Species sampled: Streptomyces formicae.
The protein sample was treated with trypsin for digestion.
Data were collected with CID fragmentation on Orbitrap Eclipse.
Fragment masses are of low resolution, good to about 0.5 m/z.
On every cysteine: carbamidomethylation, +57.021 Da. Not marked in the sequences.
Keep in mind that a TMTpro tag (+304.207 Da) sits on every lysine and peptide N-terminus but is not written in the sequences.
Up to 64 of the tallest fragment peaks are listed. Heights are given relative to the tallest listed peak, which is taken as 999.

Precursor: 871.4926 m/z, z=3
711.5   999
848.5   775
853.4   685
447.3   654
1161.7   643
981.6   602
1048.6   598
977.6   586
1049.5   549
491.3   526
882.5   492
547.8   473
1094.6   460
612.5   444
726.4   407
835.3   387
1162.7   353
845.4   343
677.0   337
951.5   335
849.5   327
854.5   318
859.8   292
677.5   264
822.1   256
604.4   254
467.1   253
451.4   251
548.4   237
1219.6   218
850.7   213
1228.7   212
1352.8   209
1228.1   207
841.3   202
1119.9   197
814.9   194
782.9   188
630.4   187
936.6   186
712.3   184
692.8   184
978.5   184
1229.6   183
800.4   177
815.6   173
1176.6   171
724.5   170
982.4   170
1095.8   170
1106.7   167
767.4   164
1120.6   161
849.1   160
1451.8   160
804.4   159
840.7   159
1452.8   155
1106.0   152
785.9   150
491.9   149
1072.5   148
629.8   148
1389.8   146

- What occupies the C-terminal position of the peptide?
  Arginine (R)

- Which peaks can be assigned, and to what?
  711.5 -> y6 | 848.5 -> y7 | 977.6 -> y8 | 1048.6 -> y9 | 1161.7 -> y10 | 1389.8 -> y12 | 604.4 -> b3 | 767.4 -> b4 | 882.5 -> b5 | 981.6 -> b6 | 1094.6 -> b7 | 1352.8 -> b9 | 1451.8 -> b10 | 726.4 -> b10^2 | 782.9 -> b11^2 | 951.5 -> b14^2 | 1106.0 -> b17^2 | 1219.6 -> b19^2 | 712.3 -> y6+i | 978.5 -> y8+i | 1095.8 -> b7+i | 1452.8 -> b10+i

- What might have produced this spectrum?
  TVVYDVLEEVIAEHPVLLNR - confident

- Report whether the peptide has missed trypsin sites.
  None were missed.

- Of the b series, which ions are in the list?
  b3, b4, b5, b6, b7, b9, b10, b11, b14, b17 and b19.